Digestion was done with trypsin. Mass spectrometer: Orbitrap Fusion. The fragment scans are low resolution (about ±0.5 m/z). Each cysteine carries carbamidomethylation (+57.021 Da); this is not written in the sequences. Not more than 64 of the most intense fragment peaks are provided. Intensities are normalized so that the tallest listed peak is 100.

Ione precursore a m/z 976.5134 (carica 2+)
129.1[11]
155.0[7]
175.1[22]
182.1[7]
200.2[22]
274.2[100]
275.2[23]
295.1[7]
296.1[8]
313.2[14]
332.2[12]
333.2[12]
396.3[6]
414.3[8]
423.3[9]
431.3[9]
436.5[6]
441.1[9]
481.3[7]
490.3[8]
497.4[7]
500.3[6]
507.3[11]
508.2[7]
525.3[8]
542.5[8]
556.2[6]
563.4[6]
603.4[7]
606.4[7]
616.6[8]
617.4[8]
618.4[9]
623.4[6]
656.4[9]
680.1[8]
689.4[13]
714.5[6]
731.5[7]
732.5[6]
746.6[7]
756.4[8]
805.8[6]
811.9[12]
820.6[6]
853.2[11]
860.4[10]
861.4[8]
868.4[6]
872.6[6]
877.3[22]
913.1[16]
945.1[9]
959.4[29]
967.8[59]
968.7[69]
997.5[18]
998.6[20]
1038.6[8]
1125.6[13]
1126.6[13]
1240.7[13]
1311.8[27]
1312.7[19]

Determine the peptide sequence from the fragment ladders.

Precursor record: m/z 976.5134 | charge 2+ | neutral mass 1951.012 Da.

y ions read from the C-terminal end; the starting point is water plus a proton (19.018):
y1 175.1: +156.1 = R
y2 274.2: +99.1 = V
y4 490.3: +216.1 = a gap that could be D + T, or E + S
y5 603.4: +113.1 = L/I
y6 731.5: +128.1 = K/Q
y7 860.4: +128.9 = E
y8 997.5: +137.1 = H
y9 1125.6: +128.1 = K/Q
y10 1240.7: +115.1 = D
y11 1311.8: +71.1 = A
Subtract the last y ion from the whole peptide (MH+): 640.2 = an unread stretch

b series (read from the N-terminus; start 1.007, a proton):
b2 200.2: +199.2 = a gap that could be A + K/Q
b3 313.2: +113.0 = L/I
b4 441.1: +127.9 = K/Q

b 441.1 plus y 1311.8 differs from the neutral mass plus two protons by 200.1 = a gap that could be A + E, or L/I + S, or T + V

Together the steps give <199.2>L(K/Q)<200.1>AD(K/Q)HE(K/Q)L<216.1>VR, with each open stretch written as its mass. I and L are not distinguished.

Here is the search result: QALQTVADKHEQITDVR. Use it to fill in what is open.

199.2 = QA (calculated 199.096)
200.1 = TV (calculated 200.116)
216.1 = TD (calculated 216.075)
Peptide mass: 1951.012 Da (calculated).

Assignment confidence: confident, 99%
Interpreted peaks: y1 175.1; b2-H2O 182.1; b2 200.2; y2 274.2; b3-H2O 295.1; b3-NH3 296.1; b3 313.2; b4-H2O 423.3; b4 441.1; y4 490.3; b5-NH3 525.3; y9++ 563.4; y5 603.4; b6-H2O 623.4; y11++ 656.4; y6-NH3 714.5; y6 731.5; y13++ 756.4; y14++ 820.6; y7 860.4; y15++ 877.3; prec-H2O++ 967.8; y8 997.5; y9 1125.6; y10 1240.7; y11 1311.8; y11 isotope 1312.7